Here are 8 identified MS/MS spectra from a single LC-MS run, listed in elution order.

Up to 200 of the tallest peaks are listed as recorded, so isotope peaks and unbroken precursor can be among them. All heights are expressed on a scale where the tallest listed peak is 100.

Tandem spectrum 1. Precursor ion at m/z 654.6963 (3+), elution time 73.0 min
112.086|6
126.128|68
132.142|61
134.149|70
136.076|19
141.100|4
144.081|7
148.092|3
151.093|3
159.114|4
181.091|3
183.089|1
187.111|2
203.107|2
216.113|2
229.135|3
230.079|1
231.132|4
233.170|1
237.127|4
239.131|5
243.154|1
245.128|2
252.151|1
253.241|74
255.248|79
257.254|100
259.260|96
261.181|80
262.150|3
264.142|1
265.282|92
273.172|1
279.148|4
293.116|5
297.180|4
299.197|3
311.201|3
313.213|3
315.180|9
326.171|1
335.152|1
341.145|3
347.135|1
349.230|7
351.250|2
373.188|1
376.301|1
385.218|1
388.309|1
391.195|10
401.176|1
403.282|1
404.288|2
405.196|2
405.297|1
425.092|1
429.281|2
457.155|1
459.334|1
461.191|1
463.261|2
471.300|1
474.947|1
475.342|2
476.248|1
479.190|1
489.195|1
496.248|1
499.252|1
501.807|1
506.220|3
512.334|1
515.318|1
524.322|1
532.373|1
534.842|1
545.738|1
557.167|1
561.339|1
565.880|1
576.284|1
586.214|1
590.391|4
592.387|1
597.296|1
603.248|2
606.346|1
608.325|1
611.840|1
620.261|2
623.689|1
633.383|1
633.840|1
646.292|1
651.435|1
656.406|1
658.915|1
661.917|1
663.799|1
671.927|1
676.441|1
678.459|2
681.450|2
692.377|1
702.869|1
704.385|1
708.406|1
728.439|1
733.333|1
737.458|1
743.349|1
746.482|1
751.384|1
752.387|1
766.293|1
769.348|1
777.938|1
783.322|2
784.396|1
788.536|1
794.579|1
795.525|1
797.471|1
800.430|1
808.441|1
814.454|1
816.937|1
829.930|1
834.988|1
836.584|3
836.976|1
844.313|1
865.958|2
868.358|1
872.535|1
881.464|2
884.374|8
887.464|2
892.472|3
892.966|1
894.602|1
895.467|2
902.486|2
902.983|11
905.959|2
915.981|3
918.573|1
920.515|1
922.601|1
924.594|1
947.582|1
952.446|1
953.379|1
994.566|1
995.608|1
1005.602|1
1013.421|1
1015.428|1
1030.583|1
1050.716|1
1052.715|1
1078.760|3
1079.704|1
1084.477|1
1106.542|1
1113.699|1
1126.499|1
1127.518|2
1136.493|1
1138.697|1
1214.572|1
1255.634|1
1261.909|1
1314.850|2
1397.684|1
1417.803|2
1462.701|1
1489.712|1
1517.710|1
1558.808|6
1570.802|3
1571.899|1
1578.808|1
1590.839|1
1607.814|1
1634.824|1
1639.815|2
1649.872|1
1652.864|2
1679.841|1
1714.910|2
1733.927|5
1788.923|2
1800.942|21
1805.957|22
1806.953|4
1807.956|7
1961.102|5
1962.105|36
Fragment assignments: 262.150 y2; 391.195 y3; 506.220 y4; 620.261 y5; 783.322 y6; 884.374 y7; 1013.421 y8; 1126.499 y9; 1558.808 y10; 404.288 b1; 836.584 b2; 475.342 b3++; 590.391 b5++; 671.927 b6++; 1571.899 b8; 245.128 y2-NH3; 373.188 y3-H2O; 489.195 y4-NH3; 603.248 y5-NH3; 766.293 y6-NH3; 777.938 b8-NH3++; 112.086 Imm-R-NH3; 136.076 Imm-Y; 126.128 reporter; 132.142 reporter; 134.149 reporter
ID: [+304.2071]-VK[+304.2071]LETYNDESR, 0.90
Modified residues: a TMTpro tag on the N-terminus and a TMTpro tag on K2
Chemical formula: C73[13C]14H142N18[15N]4O28
Intensity explained: 25%
Bond coverage: 9 of 10
Species: Cricetulus griseus
Measured neutral mass: 1961.067 Da
Residues whose order the peaks leave open: S10-R11

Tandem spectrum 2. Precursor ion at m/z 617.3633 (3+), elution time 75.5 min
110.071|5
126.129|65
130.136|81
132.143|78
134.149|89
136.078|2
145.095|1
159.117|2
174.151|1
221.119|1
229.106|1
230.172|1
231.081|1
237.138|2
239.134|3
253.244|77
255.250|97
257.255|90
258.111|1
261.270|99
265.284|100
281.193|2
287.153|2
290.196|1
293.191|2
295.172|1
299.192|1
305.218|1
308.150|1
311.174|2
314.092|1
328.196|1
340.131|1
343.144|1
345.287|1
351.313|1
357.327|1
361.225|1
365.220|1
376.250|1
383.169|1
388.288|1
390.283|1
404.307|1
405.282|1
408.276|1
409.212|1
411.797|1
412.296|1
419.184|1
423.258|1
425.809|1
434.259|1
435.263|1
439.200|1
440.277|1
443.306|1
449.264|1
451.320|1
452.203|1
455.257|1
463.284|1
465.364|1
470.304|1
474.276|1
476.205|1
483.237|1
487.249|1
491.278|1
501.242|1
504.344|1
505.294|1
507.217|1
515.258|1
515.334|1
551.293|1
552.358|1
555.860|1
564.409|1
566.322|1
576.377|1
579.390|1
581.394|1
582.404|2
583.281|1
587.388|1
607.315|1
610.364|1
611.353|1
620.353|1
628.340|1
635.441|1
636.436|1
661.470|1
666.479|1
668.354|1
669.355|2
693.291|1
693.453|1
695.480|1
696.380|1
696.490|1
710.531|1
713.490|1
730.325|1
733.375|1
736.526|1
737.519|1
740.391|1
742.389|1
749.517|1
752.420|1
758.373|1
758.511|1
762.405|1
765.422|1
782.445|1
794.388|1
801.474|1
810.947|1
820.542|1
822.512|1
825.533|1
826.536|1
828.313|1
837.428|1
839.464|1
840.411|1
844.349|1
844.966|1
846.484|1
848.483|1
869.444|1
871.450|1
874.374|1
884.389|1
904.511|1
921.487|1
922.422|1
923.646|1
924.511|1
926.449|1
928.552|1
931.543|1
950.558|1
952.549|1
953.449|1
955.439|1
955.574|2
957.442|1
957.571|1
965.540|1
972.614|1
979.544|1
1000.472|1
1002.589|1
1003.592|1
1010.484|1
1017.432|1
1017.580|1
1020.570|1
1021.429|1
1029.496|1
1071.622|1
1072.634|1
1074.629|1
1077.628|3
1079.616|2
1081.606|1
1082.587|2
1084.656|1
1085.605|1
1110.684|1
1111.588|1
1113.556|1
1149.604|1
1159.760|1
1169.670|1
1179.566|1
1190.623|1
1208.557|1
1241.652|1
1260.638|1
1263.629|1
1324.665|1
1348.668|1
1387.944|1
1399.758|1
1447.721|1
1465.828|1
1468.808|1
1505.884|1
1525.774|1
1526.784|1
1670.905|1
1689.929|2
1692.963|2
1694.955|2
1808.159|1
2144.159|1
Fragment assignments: 451.320 y1; 611.353 y2; 740.391 y3; 869.444 y4; 1000.472 y5; 1113.556 y6; 737.519 b1; 425.809 b2++; 1110.684 b4; 1399.758 b6; 126.129 reporter; 130.136 reporter; 132.143 reporter; 134.149 reporter
ID: [+304.2071]-K[+304.2071]LMEEC[+57.0215]K[+304.2071], 0.90
Modified residues: a TMTpro tag on the N-terminus, a TMTpro tag on K1, carbamidomethylation on C6 and a TMTpro tag on K7
Chemical formula: C62[13C]21H143N13[15N]6O22S2
Intensity explained: 36%
Bond coverage: 6 of 6
Measured neutral mass: 1849.068 Da
Residues whose order the peaks leave open: none

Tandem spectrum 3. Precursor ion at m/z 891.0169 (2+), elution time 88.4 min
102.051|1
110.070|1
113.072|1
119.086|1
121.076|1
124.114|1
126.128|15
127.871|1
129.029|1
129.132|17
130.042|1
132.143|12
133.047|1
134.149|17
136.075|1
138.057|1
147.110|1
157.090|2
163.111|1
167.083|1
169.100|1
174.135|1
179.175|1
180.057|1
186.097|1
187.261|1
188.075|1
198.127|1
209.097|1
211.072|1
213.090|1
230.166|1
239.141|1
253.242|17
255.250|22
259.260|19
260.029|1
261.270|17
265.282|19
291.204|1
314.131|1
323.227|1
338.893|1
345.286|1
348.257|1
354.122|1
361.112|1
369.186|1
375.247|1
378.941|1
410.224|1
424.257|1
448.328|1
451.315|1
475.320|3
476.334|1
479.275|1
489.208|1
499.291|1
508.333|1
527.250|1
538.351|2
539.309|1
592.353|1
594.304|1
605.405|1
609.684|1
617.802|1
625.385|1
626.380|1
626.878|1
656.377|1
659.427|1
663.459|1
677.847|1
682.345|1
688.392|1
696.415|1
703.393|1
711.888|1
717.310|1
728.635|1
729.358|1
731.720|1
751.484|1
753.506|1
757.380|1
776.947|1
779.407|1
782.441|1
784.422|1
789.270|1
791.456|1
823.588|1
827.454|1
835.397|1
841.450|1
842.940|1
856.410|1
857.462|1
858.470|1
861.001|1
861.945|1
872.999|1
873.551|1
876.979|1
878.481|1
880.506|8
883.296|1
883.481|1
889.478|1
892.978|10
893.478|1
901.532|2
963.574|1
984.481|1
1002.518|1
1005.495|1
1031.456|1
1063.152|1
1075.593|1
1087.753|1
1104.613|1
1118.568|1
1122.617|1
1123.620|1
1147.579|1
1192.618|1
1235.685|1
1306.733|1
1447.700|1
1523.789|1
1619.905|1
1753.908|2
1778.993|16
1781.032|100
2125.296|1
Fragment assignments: 451.315 y1; 538.351 y2; 625.385 y3; 696.415 y4; 880.506 y6; 1122.617 y8; 1306.733 y10; 703.393 y11++; 475.320 b2; 901.532 b6; 1104.613 y8-H2O; 1192.618 y9-NH3; 348.257 a1; 1781.032 precursor; 126.128 reporter; 129.132 reporter; 132.143 reporter; 134.149 reporter; 1123.620 y8 M+1
ID: [+304.2071]-AVPSELPSASSK[+304.2071], 0.90
Modified residues: a TMTpro tag on the N-terminus and a TMTpro tag on K12
Chemical formula: C66[13C]14H135N15[15N]4O25
Intensity explained: 50%
Bond coverage: 8 of 11
Species: Cricetulus griseus
Measured neutral mass: 1780.019 Da
Residues whose order the peaks leave open: P3-S4, E5-L6, P7-S8

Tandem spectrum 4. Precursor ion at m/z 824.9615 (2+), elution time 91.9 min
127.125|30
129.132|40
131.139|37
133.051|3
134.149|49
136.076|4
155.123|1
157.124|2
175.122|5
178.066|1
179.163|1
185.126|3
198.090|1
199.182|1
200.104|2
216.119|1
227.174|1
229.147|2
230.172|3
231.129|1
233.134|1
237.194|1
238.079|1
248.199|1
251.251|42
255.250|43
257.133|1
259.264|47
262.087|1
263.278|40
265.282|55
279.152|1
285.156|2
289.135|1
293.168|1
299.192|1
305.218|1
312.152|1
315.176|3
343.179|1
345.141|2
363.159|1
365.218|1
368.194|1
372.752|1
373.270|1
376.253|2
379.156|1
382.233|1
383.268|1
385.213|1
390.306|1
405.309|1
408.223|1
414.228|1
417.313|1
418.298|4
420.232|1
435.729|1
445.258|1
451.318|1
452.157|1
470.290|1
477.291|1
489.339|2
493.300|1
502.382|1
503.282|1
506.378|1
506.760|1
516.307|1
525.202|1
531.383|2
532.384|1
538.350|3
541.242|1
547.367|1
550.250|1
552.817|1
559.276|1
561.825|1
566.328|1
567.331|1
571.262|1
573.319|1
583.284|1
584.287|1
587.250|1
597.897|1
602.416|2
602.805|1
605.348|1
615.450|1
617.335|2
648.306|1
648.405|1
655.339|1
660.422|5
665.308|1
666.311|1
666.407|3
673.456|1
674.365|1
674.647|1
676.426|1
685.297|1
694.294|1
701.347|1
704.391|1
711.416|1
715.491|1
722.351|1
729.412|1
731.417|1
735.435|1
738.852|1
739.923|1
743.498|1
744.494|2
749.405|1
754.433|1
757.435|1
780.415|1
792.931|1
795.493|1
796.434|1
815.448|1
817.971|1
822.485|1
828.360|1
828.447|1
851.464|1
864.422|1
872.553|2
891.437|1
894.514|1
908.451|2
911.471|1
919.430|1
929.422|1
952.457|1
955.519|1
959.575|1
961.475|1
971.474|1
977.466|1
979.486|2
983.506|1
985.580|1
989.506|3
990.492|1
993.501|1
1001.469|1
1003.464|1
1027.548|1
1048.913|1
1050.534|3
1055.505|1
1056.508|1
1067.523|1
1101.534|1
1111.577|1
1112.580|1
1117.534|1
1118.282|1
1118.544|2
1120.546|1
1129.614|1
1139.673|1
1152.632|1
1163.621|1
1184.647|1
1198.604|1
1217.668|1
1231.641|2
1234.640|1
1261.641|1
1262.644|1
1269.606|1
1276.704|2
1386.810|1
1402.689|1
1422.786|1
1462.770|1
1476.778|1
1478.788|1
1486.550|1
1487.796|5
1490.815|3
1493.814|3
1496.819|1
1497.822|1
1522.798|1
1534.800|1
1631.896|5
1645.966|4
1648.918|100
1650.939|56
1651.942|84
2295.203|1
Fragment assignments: 451.318 y1; 538.350 y2; 666.407 y3; 989.506 y5; 1118.544 y6; 1231.641 y7; 418.298 b1; 531.383 b2; 660.422 b3; 983.506 b5; 1111.577 b6; 1198.604 b7; 648.405 y3-H2O; 1101.534 y6-NH3; 390.306 a1; 955.519 a5; 1648.918 precursor; 136.076 Imm-Y; 127.125 reporter; 129.132 reporter; 131.139 reporter; 134.149 reporter; 532.384 b2 M+1; 1112.580 b6 M+1
ID: [+304.2071]-LIEYC[+57.0215]QSK[+304.2071], 0.90
Modified residues: a TMTpro tag on the N-terminus, carbamidomethylation on C5 and a TMTpro tag on K8
Chemical formula: C61[13C]14H123N13[15N]4O21S
Intensity explained: 37%
Bond coverage: 6 of 7
Species: Cricetulus griseus
Measured neutral mass: 1647.908 Da
Residues whose order the peaks leave open: Y4-C5

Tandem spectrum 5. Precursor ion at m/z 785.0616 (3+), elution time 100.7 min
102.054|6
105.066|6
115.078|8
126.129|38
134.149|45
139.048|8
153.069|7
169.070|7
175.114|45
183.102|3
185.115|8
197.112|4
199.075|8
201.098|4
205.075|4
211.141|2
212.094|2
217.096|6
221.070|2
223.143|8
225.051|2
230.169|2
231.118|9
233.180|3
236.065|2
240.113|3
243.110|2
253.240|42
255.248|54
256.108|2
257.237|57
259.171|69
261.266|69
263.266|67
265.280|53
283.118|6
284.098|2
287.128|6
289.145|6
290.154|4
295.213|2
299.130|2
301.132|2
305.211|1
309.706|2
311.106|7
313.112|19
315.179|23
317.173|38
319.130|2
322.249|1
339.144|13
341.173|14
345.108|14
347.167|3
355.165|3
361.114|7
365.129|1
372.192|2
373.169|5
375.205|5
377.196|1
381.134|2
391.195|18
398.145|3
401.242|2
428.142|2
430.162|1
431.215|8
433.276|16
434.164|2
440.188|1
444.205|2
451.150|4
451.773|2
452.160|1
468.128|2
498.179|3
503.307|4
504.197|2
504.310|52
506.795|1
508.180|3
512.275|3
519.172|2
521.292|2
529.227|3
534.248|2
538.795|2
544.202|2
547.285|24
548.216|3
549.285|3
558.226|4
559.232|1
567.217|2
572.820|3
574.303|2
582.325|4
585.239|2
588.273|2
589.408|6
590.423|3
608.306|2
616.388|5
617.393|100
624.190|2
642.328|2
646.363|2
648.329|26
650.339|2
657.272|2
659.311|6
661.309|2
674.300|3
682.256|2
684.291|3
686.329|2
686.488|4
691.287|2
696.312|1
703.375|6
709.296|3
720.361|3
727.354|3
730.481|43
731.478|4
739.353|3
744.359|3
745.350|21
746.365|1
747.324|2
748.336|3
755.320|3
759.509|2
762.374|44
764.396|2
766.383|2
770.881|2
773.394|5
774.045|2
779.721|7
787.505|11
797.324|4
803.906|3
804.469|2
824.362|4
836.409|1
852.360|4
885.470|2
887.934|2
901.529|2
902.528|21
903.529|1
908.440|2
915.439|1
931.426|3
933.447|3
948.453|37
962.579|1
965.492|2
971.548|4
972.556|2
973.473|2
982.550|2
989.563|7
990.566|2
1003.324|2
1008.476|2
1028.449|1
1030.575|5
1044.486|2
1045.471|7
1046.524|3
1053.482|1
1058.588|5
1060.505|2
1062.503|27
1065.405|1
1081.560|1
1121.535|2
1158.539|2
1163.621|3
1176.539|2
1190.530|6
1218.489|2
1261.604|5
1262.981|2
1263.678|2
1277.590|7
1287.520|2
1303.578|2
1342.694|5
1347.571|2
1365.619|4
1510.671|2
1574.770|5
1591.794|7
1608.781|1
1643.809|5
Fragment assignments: 391.195 y3; 547.285 y5; 648.329 y6; 762.374 y7; 948.453 y8; 1062.503 y9; 1277.590 y11; 433.276 b1; 504.310 b2; 617.393 b3; 730.481 b4; 787.505 b5; 902.528 b6; 989.563 b7; 1163.621 b9; 1591.794 b12; 744.359 y7-H2O; 745.350 y7-NH3; 931.426 y8-NH3; 1044.486 y9-H2O; 1045.471 y9-NH3; 674.300 y12-NH3++; 971.548 b7-H2O; 1058.588 b8-H2O; 1574.770 b12-NH3; 589.408 a3; 759.509 a5; 126.129 reporter; 134.149 reporter; 731.478 b4 M+1; 903.529 b6 M+1; 972.556 b7-H2O M+1; 990.566 b7 M+1
ID: [+304.2071]-QALLGDSSSQNWNTGVTDR, 0.99
Modified residues: a TMTpro tag on the N-terminus
Chemical formula: C92[13C]7H158N28[15N]2O36
Intensity explained: 37%
Bond coverage: 15 of 18
Measured neutral mass: 2352.163 Da
Residues whose order the peaks leave open: G15-V16, T17-R19

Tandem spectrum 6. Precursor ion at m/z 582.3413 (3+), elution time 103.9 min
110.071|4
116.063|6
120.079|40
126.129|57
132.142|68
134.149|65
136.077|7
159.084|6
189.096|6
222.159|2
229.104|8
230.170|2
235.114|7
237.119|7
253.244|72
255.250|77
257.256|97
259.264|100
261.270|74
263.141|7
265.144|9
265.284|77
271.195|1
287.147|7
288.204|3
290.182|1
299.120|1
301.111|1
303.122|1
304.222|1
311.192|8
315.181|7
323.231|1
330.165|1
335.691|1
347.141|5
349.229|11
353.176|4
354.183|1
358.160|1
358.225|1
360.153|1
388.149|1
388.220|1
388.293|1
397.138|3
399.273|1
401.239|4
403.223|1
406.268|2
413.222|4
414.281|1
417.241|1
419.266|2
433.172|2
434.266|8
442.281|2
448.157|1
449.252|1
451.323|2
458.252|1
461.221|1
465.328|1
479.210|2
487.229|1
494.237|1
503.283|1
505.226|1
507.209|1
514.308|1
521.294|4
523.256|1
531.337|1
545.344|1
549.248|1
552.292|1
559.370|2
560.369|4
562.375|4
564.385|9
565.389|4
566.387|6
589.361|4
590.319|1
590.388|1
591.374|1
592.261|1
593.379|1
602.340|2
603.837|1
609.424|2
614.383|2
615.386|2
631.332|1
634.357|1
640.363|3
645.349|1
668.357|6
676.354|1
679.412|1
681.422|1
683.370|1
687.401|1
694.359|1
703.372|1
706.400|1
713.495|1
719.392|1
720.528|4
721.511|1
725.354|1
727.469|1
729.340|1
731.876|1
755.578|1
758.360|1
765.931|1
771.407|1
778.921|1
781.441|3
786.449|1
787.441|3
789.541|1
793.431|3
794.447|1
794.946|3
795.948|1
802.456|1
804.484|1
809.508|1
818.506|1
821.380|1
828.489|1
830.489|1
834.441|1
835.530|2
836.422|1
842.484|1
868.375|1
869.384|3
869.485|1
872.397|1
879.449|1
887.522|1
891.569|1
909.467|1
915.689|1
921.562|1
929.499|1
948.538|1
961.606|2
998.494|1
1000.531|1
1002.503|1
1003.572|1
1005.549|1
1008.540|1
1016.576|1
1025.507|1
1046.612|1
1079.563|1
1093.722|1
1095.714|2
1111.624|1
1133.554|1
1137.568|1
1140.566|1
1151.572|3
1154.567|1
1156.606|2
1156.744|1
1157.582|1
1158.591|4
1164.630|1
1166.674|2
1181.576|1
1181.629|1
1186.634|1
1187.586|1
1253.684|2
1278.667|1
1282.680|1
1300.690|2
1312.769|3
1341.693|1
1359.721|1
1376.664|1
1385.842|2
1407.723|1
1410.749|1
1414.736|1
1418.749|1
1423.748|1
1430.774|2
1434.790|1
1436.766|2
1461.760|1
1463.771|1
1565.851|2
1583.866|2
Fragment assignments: 451.323 y1; 835.530 y4; 521.294 b2; 668.357 b3; 781.441 b4; 1025.507 b6; 590.388 y2-NH3; 818.506 y4-NH3; 503.283 b2-H2O; 406.268 a1; 640.363 a3; 120.079 Imm-F; 126.129 reporter; 132.142 reporter; 134.149 reporter
ID: [+304.2071]-ESFLEDIRK[+304.2071], 0.90
Modified residues: a TMTpro tag on the N-terminus and a TMTpro tag on K9
Chemical formula: C66[13C]14H131N15[15N]4O23
Intensity explained: 24%
Bond coverage: 6 of 8
Measured neutral mass: 1744.002 Da
Residues whose order the peaks leave open: E1-S2, I7-R8

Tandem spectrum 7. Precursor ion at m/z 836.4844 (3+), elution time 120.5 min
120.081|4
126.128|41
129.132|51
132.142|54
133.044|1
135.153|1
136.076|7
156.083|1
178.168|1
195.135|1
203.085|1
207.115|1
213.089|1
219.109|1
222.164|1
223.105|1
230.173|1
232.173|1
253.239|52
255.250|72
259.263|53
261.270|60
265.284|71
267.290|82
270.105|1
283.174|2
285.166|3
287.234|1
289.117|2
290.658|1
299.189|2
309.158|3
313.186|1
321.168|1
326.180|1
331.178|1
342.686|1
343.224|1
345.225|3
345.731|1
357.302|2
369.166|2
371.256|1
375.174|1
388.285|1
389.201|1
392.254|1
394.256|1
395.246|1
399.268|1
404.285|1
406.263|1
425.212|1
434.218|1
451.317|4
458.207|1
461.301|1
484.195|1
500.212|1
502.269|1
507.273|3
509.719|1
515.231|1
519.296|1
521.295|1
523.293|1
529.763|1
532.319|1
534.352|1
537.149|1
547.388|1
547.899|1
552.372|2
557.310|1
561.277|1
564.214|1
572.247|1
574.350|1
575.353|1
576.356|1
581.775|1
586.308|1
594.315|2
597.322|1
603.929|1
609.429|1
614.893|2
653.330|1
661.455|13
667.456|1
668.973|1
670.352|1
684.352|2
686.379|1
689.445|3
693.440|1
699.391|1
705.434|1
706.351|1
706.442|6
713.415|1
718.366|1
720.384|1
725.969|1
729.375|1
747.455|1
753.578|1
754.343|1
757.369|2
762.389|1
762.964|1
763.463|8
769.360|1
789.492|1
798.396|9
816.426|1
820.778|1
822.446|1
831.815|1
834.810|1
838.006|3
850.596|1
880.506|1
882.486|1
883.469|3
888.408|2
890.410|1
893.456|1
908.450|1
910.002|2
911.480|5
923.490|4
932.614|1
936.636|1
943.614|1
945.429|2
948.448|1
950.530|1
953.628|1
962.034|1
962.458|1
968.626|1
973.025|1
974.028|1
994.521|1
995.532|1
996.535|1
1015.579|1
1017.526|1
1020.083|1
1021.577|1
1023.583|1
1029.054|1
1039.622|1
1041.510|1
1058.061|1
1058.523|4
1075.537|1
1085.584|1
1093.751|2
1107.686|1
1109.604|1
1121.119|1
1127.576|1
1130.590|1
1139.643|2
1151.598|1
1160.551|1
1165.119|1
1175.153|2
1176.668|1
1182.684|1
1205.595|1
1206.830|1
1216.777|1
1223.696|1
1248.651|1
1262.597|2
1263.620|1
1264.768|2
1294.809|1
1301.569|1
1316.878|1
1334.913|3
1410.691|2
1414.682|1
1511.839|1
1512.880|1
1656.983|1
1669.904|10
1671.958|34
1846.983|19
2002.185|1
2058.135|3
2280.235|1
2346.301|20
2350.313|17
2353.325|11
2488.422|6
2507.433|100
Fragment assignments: 451.317 y1; 661.455 y3; 1093.751 y4; 547.388 y4++; 1206.830 y5; 603.929 y5++; 1334.913 y6; 507.273 b2; 757.369 b4; 888.408 b5; 945.429 b6; 1058.523 b7; 1414.682 b10; 1846.983 b11; 1029.054 b13++; 729.375 a4; 2507.433 precursor; 136.076 Imm-Y; 126.128 reporter; 129.132 reporter; 132.142 reporter; 135.153 reporter
ID: [+304.2071]-SDSYMGLDQIK[+304.2071]PLK[+304.2071], 0.90
Modified residues: a TMTpro tag on the N-terminus, a TMTpro tag on K11 and a TMTpro tag on K14
Chemical formula: C94[13C]21H190N20[15N]6O32S
Intensity explained: 32%
Bond coverage: 10 of 13
Measured neutral mass: 2506.431 Da
Residues whose order the peaks leave open: S1-D2, S3-Y4, P12-L13

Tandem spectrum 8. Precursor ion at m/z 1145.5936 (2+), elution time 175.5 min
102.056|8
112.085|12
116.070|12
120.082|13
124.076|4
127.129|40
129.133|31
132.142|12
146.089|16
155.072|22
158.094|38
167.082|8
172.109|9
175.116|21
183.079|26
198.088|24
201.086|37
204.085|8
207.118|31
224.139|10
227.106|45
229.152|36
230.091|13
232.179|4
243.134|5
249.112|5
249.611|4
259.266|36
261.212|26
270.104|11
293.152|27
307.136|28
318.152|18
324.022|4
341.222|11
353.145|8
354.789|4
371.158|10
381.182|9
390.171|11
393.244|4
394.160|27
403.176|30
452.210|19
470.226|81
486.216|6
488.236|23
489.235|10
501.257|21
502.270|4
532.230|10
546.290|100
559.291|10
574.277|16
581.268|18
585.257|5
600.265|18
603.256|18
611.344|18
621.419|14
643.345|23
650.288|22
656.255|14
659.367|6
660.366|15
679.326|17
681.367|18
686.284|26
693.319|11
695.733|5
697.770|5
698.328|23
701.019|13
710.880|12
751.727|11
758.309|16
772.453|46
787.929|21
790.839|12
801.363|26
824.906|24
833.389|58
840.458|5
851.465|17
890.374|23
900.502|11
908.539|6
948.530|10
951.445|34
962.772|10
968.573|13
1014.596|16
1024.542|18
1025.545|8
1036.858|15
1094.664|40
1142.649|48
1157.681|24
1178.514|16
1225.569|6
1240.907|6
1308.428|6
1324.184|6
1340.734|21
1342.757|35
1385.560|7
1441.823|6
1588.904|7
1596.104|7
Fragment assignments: 175.116 y1; 546.290 y4; 659.367 y5; 772.453 y6; 900.502 y7; 1340.734 y11; 201.086 b2; 488.236 b5; 158.094 y1-NH3; 183.079 b2-H2O; 270.104 b3-H2O; 371.158 b4-H2O; 470.226 b5-H2O; 686.284 b7-H2O; 112.085 Imm-R-NH3; 120.082 Imm-F; 127.129 reporter; 129.133 reporter; 132.142 reporter; 489.235 b5 M+1
ID: [+42.0106]-ASSTVESFVAQQLQLLELER, 0.90
Modified residues: acetylation on the N-terminus
Chemical formula: C100H164N26O35
Intensity explained: 29%
Bond coverage: 8 of 19
Species: Cricetulus griseus
Measured neutral mass: 2289.173 Da
Residues whose order the peaks leave open: A1-S2, S3-V5, E6-V9, A10-L13, E17-E19

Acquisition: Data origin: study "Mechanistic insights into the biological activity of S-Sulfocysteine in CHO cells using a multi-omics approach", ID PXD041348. Origin (species): Cricetulus griseus. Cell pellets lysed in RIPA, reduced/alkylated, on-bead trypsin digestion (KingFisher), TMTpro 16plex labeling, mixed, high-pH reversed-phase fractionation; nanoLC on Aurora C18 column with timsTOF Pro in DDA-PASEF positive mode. The sample: run type: fraction series; strain: CHO-K1 GS; material: cells; extract: tryptic peptides, high pH reversed-phase fraction; fraction: fraction 3. The protease used was trypsin. The mass spectrometer was timsTOF Pro.